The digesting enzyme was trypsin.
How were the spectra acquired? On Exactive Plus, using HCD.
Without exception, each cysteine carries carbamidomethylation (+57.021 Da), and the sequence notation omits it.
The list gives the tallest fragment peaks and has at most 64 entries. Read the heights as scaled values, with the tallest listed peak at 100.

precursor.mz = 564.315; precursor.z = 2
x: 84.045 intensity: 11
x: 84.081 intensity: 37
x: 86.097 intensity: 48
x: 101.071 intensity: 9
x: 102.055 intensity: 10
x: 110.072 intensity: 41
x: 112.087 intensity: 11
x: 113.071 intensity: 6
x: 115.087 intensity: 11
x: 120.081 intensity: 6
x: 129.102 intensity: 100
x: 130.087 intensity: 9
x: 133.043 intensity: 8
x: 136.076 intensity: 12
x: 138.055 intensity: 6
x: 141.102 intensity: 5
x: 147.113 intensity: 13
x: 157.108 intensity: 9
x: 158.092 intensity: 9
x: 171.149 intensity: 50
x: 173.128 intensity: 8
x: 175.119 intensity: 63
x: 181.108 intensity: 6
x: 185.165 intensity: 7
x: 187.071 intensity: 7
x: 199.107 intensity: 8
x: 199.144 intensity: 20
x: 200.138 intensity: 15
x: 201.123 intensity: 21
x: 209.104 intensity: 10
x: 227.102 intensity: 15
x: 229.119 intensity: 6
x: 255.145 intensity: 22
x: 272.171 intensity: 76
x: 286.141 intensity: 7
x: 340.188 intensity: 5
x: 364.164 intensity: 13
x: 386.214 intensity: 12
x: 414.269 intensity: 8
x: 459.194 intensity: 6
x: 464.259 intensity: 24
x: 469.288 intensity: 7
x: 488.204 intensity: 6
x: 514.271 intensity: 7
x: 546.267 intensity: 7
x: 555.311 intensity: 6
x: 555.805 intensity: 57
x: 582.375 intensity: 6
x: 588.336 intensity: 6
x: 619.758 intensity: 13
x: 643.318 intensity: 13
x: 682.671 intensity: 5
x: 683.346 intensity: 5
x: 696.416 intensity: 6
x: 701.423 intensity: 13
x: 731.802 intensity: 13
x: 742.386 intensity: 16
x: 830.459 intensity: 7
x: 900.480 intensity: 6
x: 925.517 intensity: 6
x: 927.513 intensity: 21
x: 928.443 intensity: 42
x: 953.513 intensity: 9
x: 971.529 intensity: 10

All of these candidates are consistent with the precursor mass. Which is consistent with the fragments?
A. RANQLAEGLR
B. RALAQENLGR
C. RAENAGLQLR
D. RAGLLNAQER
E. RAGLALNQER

E. b and y ions matched: 4 for A, 4 for B, 4 for C, 5 for D and 8 for E.

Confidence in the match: almost certain
Interpreted peaks: 84.045 = E-H2O immonium; 86.097 = L/I immonium; 101.071 = Q immonium; 102.055 = E immonium; 112.087 = R-NH3 immonium; 157.108 = y1-H2O; 158.092 = y1-NH3; 175.119 = y1; 469.288 = b5; 546.267 = y4; 555.311 = p-H2O²⁺; 555.805 = p-NH3²⁺; 582.375 = b6; 696.416 = b7; 900.480 = y8; 925.517 = a9; 953.513 = b9; 971.529 = y9
Another precursor seems to contribute: VVGEVEQGPGR, charge 2, m/z 563.80; its peaks: 199.144 = b2; 386.214 = y4; 514.271 = y5; 643.318 = y6; 742.386 = y7; 928.443 = y9